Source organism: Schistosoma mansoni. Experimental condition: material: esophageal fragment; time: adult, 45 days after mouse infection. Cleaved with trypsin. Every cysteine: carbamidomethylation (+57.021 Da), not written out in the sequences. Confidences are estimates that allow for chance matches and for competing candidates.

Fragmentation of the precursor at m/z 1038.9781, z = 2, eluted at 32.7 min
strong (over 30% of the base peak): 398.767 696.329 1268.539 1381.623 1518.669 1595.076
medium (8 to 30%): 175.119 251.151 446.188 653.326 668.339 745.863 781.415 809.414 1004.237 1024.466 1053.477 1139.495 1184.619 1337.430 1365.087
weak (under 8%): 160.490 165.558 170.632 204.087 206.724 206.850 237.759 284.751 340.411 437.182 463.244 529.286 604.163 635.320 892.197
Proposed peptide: SDKDLHIEDQQDESYVR
Assignment confidence: 0.99
Modifications: none
Chemical formula: C86H133N25O35
Share of listed intensity explained: 64%
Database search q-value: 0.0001
Observed mass: 2075.942 Da
Order taken from the database: S1-D4, Q10-D12, E13-V16
Interpreted peaks:
175.12: y1+
251.15: int LH
446.19: b4+
635.32: y5-H2O+
653.33: y5+
668.34: a6+
696.33: b6+
781.42: a7+
809.41: b7+
1024.47: y8+
1053.48: b9+
1139.50: y9+
1268.54: y10+
1381.62: y11+
1518.67: y12+